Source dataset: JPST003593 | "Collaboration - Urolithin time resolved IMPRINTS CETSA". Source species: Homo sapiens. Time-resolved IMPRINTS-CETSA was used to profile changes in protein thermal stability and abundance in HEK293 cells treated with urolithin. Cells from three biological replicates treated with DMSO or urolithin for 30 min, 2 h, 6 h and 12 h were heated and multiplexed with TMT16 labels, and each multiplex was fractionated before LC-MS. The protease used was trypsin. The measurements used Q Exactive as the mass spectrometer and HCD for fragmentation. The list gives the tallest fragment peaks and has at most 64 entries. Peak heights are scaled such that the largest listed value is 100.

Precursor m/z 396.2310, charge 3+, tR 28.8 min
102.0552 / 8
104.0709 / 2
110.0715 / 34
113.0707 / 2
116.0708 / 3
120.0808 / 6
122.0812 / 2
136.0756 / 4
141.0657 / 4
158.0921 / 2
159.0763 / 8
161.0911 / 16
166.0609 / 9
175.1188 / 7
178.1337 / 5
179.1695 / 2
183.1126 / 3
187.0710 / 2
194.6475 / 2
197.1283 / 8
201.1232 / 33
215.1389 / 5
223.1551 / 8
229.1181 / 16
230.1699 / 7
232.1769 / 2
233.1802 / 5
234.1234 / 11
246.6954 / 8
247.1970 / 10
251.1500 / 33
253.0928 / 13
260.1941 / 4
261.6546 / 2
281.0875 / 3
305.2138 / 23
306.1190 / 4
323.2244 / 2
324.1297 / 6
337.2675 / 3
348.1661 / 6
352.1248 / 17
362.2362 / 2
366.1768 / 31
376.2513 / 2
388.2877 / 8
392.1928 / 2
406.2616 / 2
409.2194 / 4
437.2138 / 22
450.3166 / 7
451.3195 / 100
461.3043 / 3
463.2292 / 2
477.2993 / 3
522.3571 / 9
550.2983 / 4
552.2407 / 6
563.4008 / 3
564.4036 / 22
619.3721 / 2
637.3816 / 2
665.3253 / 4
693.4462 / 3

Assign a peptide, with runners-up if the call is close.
{"LHDALDAK[TMTpro]": "firm"}

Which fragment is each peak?
Imm-H	110.0715
int DA-CO	159.0763
int DA	187.0710
int LD-CO	201.1232
a2	223.1551
int LD	229.1181
b2	251.1500
int HD	253.0928
tag ion	305.2138
int HDA	324.1297
b3-H2O	348.1661
b3	366.1768
a4	409.2194
b4	437.2138
y1	451.3195
y2	522.3571
b5	550.2983
y3-H2O	619.3721
y3	637.3816
b6	665.3253